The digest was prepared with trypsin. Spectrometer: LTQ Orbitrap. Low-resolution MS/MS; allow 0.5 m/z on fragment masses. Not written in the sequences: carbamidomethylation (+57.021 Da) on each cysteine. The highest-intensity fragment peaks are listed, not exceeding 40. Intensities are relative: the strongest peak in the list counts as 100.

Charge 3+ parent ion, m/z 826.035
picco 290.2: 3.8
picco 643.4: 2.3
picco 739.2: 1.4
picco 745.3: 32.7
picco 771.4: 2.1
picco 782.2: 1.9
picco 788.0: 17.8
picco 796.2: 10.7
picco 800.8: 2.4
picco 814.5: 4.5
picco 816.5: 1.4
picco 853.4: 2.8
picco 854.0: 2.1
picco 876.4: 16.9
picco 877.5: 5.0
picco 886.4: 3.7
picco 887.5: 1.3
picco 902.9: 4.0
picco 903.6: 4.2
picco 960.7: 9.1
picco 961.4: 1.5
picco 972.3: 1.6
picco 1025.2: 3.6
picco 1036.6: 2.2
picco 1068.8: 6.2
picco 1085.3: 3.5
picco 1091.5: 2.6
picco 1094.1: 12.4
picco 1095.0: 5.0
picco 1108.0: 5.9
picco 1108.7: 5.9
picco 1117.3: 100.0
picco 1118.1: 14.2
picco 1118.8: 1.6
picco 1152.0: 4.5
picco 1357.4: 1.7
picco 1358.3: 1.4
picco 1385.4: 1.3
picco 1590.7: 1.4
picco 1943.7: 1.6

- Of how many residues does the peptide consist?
  24 residues in total.

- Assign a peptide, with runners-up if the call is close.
  DKPSEDVDGATAAQSKPSTGEDDR - 99%

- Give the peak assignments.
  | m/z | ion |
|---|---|
| 290.2 | y2 |
| 745.3 | y22³⁺ |
| 771.4 | b7 |
| 788.0 | y23³⁺ |
| 796.2 | y16²⁺ |
| 800.8 | b16²⁺ |
| 853.4 | y17²⁺ |
| 876.4 | y8 |
| 877.5 | y8 iso1 |
| 886.4 | b8 |
| 887.5 | b8 iso1 |
| 902.9 | y18²⁺ |
| 960.7 | y19²⁺ |
| 1025.2 | y20²⁺ |
| 1036.6 | b21²⁺ |
| 1068.8 | y21²⁺ |
| 1085.3 | b22-H2O²⁺ |
| 1091.5 | y10 |
| 1094.1 | b22²⁺ |
| 1108.0 | y22-H2O²⁺ |
| 1117.3 | y22²⁺ |
| 1590.7 | y16 |

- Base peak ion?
  That peak, m/z 1117.3, is y22²⁺: the last 22 residues (PSEDVDGATAAQSKPSTGEDDR), charge 2+.